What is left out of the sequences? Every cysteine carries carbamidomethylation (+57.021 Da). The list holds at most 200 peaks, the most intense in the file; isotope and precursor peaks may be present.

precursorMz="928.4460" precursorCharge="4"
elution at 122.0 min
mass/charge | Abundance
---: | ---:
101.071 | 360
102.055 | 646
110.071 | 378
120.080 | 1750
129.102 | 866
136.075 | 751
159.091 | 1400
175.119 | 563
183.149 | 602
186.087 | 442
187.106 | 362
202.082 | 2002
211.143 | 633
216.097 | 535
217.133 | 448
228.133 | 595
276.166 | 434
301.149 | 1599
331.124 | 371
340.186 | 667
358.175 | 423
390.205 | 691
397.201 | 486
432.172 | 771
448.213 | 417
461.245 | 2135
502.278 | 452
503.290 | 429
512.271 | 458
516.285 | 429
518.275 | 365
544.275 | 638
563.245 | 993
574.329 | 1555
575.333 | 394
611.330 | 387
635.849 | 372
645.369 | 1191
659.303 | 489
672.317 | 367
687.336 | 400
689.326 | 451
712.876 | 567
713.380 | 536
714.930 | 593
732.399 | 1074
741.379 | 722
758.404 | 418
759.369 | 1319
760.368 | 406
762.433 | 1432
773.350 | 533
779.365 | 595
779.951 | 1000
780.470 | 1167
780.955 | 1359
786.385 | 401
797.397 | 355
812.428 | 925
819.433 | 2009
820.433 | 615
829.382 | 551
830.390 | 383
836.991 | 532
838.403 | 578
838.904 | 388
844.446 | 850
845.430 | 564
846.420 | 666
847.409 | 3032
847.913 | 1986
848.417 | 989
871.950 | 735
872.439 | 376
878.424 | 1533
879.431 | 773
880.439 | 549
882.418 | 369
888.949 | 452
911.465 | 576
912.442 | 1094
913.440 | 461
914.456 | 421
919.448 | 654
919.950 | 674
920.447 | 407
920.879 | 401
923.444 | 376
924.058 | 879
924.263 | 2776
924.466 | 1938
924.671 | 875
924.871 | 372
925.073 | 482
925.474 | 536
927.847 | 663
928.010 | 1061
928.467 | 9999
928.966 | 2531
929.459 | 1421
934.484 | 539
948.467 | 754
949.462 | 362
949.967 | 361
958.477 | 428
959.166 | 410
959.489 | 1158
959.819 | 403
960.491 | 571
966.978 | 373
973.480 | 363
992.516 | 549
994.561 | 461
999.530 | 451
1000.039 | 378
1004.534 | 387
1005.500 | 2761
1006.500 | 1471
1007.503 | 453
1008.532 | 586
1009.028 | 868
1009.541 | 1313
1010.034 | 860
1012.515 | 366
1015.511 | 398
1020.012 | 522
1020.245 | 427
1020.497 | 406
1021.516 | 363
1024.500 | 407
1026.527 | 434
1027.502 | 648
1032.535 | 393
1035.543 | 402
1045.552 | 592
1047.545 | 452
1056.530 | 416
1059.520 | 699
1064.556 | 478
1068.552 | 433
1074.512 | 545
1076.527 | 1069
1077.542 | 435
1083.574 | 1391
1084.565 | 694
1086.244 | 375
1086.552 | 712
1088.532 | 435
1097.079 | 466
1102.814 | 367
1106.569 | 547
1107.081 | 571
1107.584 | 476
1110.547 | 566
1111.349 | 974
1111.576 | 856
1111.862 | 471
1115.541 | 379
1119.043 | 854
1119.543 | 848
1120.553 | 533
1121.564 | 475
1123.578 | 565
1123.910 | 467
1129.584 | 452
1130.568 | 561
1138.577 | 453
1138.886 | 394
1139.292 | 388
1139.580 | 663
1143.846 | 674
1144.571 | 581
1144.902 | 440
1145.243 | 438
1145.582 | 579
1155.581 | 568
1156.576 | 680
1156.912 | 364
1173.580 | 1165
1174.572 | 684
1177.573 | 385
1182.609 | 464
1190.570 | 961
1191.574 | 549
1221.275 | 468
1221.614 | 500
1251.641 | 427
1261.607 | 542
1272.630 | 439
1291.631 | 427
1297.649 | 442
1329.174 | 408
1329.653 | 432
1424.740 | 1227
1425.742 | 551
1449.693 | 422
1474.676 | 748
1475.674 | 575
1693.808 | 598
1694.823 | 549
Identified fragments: Imm-E = 102.055, Imm-F = 120.080, Imm-W = 159.091, y1 = 175.119, internal PL-CO = 183.149, internal AN = 186.087, internal VS = 187.106, b2 = 202.082, internal PL = 211.143, internal NT = 216.097, y2 = 276.166, b3 = 301.149, internal PLE = 340.186, y3 = 390.205, b4 = 448.213, y4 = 461.245, internal PVSLD = 512.271, internal PLEGF = 544.275, b5 = 563.245, y5 = 574.329, y5+i = 575.333, y6 = 645.369, y7 = 732.399, b7 = 759.369, b7+i = 760.368, y8 = 819.433, y8+i = 820.433, b8-NH3 = 829.382, b8-NH3+i = 830.390, y17-H2O²⁺ = 838.403, y17-H2O²⁺+i = 838.904, y17²⁺ = 847.409, y17²⁺+i = 847.913, y17²⁺+2i = 848.417, y18-NH3²⁺ = 912.442, y9 = 948.467, y9+i = 949.462, b9 = 959.489, b9+i = 960.491, y10 = 1005.500, y10+i = 1006.500, y10+2i = 1007.503, y11-NH3 = 1059.520, b10 = 1074.512, y11 = 1076.527, y22-NH3²⁺ = 1110.547, y22²⁺ = 1119.043, y22²⁺+i = 1119.543, a11 = 1145.582, b11-H2O = 1155.581, b11-H2O+i = 1156.576, b11 = 1173.580, y12 = 1190.570, y12+i = 1191.574, y13 = 1261.607, y15 = 1449.693, b13 = 1474.676, b13+i = 1475.674, y17 = 1693.808, y17+i = 1694.823
Putative IDs:
- SNVFDPVSLDVWDPLEGFPFSTANAGESSAIANTR | confident
Modified residues: none | Chemical formula: C165H244N42O56 | Matched intensity: 37% | Cleavages seen: 24 of 34 | Measured neutral mass: 3709.755 Da

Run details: Conditions of this sample: material: tempeh; extract: SDS lysate, S-Trap tryptic peptides. Protein digestion was performed with trypsin. Instrument used: Orbitrap Exploris 480. Fragmentation used: HCD.